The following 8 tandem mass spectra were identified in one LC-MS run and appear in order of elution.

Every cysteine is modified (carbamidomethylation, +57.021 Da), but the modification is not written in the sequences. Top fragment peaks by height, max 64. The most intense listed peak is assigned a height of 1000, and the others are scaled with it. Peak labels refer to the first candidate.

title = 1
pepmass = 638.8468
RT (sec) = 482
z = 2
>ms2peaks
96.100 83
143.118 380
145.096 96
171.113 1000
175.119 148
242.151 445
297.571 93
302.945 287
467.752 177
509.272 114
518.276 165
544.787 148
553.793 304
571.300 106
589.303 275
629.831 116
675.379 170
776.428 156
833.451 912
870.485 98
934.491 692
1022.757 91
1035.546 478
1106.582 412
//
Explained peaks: 175.119 y1 | 675.379 y6 | 776.428 y7 | 833.451 y8 | 934.491 y9 | 467.752 y9 2+ | 1035.546 y10 | 518.276 y10 2+ | 1106.582 y11 | 553.793 y11 2+ | 171.113 b2 | 242.151 b3 | 509.272 y10-H2O 2+ | 544.787 y11-H2O 2+ | 143.118 a2
Best hit: VAATTGTATEKAR
Assignment confidence: very high
Modified residues: none

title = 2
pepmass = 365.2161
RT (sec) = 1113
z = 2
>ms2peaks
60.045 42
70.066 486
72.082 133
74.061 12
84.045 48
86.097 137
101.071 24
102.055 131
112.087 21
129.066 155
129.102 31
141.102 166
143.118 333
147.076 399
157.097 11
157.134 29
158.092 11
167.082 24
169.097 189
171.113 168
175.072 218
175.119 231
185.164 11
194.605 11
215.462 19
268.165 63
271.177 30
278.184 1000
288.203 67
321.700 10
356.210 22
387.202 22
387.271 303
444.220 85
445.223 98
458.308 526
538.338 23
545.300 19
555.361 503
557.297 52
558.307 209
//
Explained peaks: 175.119 y1 | 288.203 y2 | 387.271 y3 | 458.308 y4 | 555.361 y5 | 278.184 y5 2+ | 321.700 y6 2+ | 175.072 b2 | 158.092 y1-NH3 | 271.177 y2-NH3 | 538.338 y5-NH3 | 60.045 a1 | 147.076 a2 | 356.210 precursor-H2O 2+ | 141.102 PA-CO internal | 143.118 AV-CO internal | 169.097 PA internal | 171.113 AV internal | 268.165 PAV internal | 70.066 immonium P | 72.082 immonium V | 86.097 immonium L/I | 112.087 immonium R-NH3
Best hit: SSPAVLR
Assignment confidence: very high
Modified residues: none

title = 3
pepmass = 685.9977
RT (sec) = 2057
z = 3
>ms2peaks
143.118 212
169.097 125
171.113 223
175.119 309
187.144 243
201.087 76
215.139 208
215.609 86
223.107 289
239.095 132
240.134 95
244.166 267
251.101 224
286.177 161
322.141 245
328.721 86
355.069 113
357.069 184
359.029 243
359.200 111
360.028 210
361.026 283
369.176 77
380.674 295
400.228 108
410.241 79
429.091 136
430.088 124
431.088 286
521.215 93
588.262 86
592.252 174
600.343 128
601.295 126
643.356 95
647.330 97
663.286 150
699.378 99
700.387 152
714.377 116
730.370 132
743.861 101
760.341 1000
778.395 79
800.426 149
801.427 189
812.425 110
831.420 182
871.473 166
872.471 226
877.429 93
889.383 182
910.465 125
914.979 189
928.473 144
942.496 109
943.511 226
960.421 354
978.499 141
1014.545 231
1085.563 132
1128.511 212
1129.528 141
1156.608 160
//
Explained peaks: 521.215 y4 | 592.252 y5 | 663.286 y6 | 760.341 y7 | 380.674 y7 2+ | 889.383 y8 | 960.421 y9 | 1128.511 y11 | 171.113 b2 | 928.473 b10 | 910.465 b10-H2O | 143.118 a2 | 240.134 PAA internal | 286.177 LAT internal | 369.176 PAAE internal
Best hit: AVAGELATTNPAAEPAACRDA
Assignment confidence: high
Modified residues: only the fixed ones

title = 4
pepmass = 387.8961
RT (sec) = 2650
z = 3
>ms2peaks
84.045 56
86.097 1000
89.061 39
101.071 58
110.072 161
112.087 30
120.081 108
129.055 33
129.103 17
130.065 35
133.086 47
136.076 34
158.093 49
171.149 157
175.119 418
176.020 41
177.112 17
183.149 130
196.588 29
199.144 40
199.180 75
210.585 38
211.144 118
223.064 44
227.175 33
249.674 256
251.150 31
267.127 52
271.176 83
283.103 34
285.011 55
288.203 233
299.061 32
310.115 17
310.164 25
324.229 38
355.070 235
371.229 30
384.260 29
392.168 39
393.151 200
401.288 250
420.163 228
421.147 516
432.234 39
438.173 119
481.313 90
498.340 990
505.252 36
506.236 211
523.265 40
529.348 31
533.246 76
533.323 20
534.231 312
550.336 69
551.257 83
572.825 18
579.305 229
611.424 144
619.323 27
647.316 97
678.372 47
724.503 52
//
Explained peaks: 175.119 y1 | 288.203 y2 | 401.288 y3 | 498.340 y4 | 249.674 y4 2+ | 611.424 y5 | 724.503 y6 | 438.173 b4 | 551.257 b5 | 271.176 y2-NH3 | 384.260 y3-NH3 | 481.313 y4-NH3 | 283.103 b3-H2O | 420.163 b4-H2O | 421.147 b4-NH3 | 210.585 b4-H2O 2+ | 533.246 b5-H2O | 534.231 b5-NH3 | 267.127 b5-H2O 2+ | 647.316 b6-NH3 | 101.071 a1 | 158.093 a2 | 523.265 a5 | 183.149 LP-CO internal | 199.180 LL-CO internal | 211.144 LP internal | 227.175 LL internal | 251.150 HL internal | 310.115 GDH internal | 324.229 LLP internal | 84.045 immonium Q-NH3 | 86.097 immonium L/I | 110.072 immonium H | 112.087 immonium R-NH3
Best hit: QGDHLLPLLR
Assignment confidence: very high
Modified residues: none

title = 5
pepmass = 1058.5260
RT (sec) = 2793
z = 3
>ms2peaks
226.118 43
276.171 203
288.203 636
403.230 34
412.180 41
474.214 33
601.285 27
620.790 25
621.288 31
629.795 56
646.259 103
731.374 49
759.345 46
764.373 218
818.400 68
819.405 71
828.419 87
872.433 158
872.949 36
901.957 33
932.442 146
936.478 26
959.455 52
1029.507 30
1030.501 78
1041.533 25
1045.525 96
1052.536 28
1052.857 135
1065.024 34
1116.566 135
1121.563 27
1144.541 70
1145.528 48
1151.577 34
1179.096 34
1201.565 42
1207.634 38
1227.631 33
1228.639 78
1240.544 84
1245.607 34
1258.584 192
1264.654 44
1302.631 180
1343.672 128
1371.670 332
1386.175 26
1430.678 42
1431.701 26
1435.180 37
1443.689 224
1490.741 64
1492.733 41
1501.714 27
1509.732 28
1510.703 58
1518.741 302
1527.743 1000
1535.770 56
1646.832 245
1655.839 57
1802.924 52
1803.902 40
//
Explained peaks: 288.203 y2 | 403.230 y3 | 731.374 y7 | 818.400 y8 | 932.442 y9 | 1045.525 y10 | 1116.566 y11 | 1245.607 y12 | 1302.631 y13 | 1430.678 y14 | 1527.743 y15 | 764.373 y15 2+ | 1655.839 y16 | 828.419 y16 2+ | 901.957 y17 2+ | 1151.577 y23 2+ | 1264.654 y25 2+ | 474.214 b4 | 646.259 b6 | 759.345 b7 | 872.433 b8 | 959.455 b9 | 1030.501 b10 | 1144.541 b11 | 1201.565 b12 | 601.285 b12 2+ | 1258.584 b13 | 629.795 b13 2+ | 1371.670 b14 | 1518.741 b15 | 1646.832 b16 | 936.478 b18 2+ | 1029.507 b20 2+ | 1065.024 b21 2+ | 1121.563 b22 2+ | 1386.175 b28 2+ | 1443.689 b29 2+ | 1509.732 y15-H2O | 1510.703 y15-NH3 | 620.790 b13-H2O 2+ | 621.288 b13-NH3 2+ | 1501.714 b15-NH3 | 1435.180 b29-NH3 2+ | 1343.672 a14 | 1490.741 a15 | 1052.857 precursor-NH3 3+ | 226.118 PQ internal | 276.171 FK internal | 412.180 PQGE internal | 819.405 y8 M+1
Best hit: GMERGDLLSANGGIFKPQGEAINSGAAEDIR
Assignment confidence: very high
Modified residues: none

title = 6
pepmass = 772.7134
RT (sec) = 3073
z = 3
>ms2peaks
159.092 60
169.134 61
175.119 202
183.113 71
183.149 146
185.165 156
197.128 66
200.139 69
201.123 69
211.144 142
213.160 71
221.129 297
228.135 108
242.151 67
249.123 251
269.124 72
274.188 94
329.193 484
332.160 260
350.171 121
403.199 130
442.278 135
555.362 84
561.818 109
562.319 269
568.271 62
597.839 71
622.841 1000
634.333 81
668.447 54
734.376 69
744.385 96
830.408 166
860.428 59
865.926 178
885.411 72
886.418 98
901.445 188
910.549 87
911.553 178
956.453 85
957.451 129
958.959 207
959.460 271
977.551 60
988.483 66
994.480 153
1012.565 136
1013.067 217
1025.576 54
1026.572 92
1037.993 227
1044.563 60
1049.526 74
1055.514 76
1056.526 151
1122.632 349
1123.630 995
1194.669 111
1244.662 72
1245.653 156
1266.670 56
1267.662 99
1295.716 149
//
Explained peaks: 175.119 y1 | 622.841 y11 2+ | 744.385 y13 2+ | 830.408 y15 2+ | 865.926 y16 2+ | 901.445 y17 2+ | 958.959 y18 2+ | 994.480 y19 2+ | 1037.993 y20 2+ | 242.151 b3 | 568.271 b7-H2O | 959.460 y18 2+ M+1
Best hit: GALSADAAGDQDPRDDFALIAAR
Assignment confidence: high
Modified residues: none

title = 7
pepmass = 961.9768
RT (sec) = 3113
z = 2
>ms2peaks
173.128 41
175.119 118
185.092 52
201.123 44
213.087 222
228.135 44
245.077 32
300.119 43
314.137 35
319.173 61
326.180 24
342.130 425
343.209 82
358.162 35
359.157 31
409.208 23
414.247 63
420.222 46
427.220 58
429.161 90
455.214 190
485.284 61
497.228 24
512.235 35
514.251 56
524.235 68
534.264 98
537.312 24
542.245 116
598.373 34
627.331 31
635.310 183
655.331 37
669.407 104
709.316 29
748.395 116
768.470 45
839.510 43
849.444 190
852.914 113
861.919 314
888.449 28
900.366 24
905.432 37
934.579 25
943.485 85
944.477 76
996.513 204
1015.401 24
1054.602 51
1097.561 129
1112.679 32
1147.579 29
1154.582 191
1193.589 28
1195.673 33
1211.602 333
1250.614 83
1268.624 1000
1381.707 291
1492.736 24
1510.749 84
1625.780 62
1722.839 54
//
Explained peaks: 175.119 y1 | 319.173 y3 | 420.222 y4 | 534.264 y5 | 635.310 y6 | 748.395 y7 | 849.444 y8 | 996.513 y9 | 1097.561 y10 | 1154.582 y11 | 1211.602 y12 | 1268.624 y13 | 1381.707 y14 | 1510.749 y15 | 1625.780 y16 | 1722.839 y17 | 861.919 y17 2+ | 905.432 y18 2+ | 201.123 b2 | 542.245 b5 | 655.331 b6 | 1193.589 y12-H2O | 1250.614 y13-H2O | 1492.736 y15-H2O | 852.914 y17-H2O 2+ | 524.235 b5-H2O | 173.128 a2 | 514.251 a5 | 627.331 a6 | 185.092 SP internal | 213.087 PD internal | 228.135 LGG internal | 245.077 DE internal | 300.119 SPD internal | 342.130 PDE internal | 358.162 DEL internal | 429.161 SPDE internal | 455.214 PDEL internal | 512.235 PDELG internal
Best hit: ISPDELGGGTFTLTNTGSR
Assignment confidence: very high
Modified residues: none

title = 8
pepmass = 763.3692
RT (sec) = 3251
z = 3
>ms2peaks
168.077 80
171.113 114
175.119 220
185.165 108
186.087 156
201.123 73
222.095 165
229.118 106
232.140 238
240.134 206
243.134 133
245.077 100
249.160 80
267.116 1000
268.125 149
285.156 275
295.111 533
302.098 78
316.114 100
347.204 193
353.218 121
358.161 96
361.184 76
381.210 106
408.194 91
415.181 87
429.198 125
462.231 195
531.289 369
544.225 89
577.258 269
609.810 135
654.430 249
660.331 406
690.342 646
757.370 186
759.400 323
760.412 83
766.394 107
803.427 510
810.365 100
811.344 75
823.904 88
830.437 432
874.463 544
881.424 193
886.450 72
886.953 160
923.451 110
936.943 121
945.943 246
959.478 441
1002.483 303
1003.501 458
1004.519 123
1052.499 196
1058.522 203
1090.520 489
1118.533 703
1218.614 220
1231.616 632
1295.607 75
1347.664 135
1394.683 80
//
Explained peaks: 175.119 y1 | 232.140 y2 | 361.184 y3 | 531.289 y5 | 660.331 y6 | 759.400 y7 | 830.437 y8 | 959.478 y9 | 1090.520 y10 | 1218.614 y11 | 609.810 y11 2+ | 1347.664 y12 | 766.394 y14 2+ | 823.904 y15 2+ | 881.424 y16 2+ | 945.943 y17 2+ | 1002.483 y18 2+ | 186.087 b2 | 285.156 b3 | 936.943 y17-H2O 2+ | 168.077 b2-H2O | 381.210 b4-NH3 | 810.365 b8-H2O | 811.344 b8-NH3 | 923.451 b9-H2O | 1052.499 b10-H2O | 757.370 precursor-H2O 3+ | 171.113 AV internal | 201.123 VE-CO internal | 229.118 VE internal | 243.134 LE internal | 245.077 ED internal | 302.098 DDA internal | 358.161 LED internal | 415.181 DDAL internal | 429.198 DALE internal
Best hit: QGVLEDDALEKMEAVEGLEGR
Assignment confidence: high
Modified residues: none

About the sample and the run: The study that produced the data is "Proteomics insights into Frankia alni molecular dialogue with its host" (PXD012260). Organism of origin: Frankia alni ACN14a. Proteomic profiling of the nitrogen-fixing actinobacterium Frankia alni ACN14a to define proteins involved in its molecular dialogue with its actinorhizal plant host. Proteins briefly run into SDS-PAGE, excised as a single band, trypsin-digested; peptides analysed by nanoLC-MS/MS on a Q Exactive HF. Conditions of this sample: strain: ACN14a. enzyme=trypsin.